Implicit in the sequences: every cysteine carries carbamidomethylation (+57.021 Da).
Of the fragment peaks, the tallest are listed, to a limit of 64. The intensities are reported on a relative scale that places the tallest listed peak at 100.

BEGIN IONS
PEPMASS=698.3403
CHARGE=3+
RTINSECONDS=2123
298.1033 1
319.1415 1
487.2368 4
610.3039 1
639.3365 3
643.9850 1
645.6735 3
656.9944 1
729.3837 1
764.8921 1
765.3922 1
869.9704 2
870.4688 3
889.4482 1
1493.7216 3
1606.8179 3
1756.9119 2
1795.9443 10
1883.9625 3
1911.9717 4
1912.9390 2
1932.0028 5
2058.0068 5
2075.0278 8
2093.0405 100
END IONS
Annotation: 298.1033: b2 | 319.1415: y2 | 487.2368: y4 | 729.3837: y13²⁺ | 764.8921: y14²⁺ | 765.3922: y14²⁺ M+1 | 869.9704: y16²⁺ | 870.4688: y16²⁺ M+1 | 889.4482: y17-H2O²⁺ | 1493.7216: b14 | 1606.8179: b15 | 1756.9119: b17-H2O | 1795.9443: y17 | 1883.9625: a18 | 1911.9717: b18 | 2093.0405: p
Proposed sequence: CHGPLANRQPGSAFLPAHY (probable, 90%)
Modified residues: only the fixed ones; Elemental formula: C93H137N29O25S; Calculated mass: 2092.0061 Da; Share of listed intensity explained: 82%; Observed mass: 2091.999 Da; Termini: one end was not made by the enzyme; Residues the ladder does not order: C1-H2, P4-L5, N7-F14, P16-A17

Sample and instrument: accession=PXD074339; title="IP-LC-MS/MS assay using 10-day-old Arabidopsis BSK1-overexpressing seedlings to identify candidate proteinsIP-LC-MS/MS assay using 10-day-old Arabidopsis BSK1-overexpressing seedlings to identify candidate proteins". The sample was obtained from Arabidopsis thaliana. Sample details: material: seedlings; time: 10 days; extract: anti-GFP immunoprecipitation. Proteins were cut into peptides with trypsin. Recorded with CID fragmentation (instrument: timsTOF Pro).